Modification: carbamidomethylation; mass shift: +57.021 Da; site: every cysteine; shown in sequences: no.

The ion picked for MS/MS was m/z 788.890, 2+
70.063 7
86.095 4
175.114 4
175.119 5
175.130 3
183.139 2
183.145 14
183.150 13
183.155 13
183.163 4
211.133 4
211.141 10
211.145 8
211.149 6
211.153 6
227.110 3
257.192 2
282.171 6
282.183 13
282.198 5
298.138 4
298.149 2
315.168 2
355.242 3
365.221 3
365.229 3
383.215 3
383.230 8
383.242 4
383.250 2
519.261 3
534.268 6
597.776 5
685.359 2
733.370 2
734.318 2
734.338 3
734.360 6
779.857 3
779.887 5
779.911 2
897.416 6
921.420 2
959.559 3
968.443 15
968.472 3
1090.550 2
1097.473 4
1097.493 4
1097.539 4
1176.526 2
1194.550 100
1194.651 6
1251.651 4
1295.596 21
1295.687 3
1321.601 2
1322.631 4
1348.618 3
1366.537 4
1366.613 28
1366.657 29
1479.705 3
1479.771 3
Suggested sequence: PIATPEAYAEMLDR
Confidence in the match: near certain
PTMs: none
Explained intensity: 58%
Bonds covered: 10 of 13
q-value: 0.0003
Observed mass: 1575.765 Da
Peak labels: y(1) at 175.119 | y(4) at 534.268 | y(6) at 734.360 | y(7) at 897.416 | y(8) at 968.443 | y(9) at 1097.493 | y(10) at 1194.550 | y(10)(2+) at 597.776 | y(11) at 1295.596 | y(12) at 1366.613 | y(13) at 1479.705 | b(2) at 211.145 | b(3) at 282.183 | b(4) at 383.230 | y(10)-H2O at 1176.526 | y(12)-H2O at 1348.618 | b(4)-H2O at 365.221 | a(2) at 183.150 | parent-H2O(2+) at 779.887 | int. PEA at 298.138 | imm. P at 70.063 | imm. L/I at 86.095

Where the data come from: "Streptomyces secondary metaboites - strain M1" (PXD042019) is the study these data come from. This one is from Streptomyces globisporus. Experimental condition: strain: M1 (rhizosphere isolate); material: mycelium (intracellular proteins); time: 3 days; extract: tryptic/Lys-C peptides of TCA-precipitated protein. Protease for the digest: trypsin. MS/MS acquired on TripleTOF 5600.